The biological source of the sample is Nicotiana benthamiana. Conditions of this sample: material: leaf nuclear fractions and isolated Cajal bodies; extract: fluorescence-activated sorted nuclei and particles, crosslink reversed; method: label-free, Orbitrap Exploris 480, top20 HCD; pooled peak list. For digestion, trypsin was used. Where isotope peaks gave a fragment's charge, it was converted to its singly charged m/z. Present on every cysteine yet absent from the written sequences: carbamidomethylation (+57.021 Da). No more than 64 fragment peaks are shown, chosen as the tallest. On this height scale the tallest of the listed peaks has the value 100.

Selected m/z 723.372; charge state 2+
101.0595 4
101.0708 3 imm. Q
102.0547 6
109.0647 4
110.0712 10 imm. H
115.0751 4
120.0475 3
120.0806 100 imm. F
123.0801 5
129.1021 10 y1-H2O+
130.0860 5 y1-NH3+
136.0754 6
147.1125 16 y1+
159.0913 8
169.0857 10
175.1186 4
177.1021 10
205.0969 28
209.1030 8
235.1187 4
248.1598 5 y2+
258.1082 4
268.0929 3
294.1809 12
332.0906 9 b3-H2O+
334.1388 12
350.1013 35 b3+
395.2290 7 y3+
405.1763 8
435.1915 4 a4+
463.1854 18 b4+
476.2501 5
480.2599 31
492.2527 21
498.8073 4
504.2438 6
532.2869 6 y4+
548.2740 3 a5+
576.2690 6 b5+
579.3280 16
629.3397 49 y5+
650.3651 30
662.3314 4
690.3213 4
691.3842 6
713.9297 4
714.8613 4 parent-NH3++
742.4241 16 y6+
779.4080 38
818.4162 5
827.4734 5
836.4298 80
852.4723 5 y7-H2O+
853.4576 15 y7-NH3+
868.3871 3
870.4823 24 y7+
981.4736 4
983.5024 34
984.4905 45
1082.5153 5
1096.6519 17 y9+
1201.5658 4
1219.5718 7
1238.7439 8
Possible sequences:
1. DSM(+15.99)LLQLPHFTK (90%)
PTMs: oxidation on M3
Formula: C65H104N16O19S
Share of listed intensity explained: 42%
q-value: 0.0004
Residues the ladder does not order: D1-M3